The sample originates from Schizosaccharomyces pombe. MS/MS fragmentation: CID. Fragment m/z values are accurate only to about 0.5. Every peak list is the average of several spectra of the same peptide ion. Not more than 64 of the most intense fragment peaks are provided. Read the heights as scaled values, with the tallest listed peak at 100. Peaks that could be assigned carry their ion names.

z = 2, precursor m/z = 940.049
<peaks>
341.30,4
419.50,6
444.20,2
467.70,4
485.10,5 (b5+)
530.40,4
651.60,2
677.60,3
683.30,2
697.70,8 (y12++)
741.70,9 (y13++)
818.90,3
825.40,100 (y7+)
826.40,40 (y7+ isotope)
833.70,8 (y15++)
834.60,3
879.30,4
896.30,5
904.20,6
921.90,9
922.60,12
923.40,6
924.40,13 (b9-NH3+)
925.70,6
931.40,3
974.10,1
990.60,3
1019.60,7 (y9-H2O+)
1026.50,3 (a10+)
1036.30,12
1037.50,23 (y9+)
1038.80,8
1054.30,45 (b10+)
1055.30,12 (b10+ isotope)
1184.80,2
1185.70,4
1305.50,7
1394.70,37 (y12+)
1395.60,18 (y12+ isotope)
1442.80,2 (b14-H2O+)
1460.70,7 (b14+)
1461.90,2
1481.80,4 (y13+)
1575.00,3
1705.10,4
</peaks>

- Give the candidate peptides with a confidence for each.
    VINASPIM[+15.9949]VIPPLVLMR (confident)

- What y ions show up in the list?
  y7, y9, y12, y13 and y15.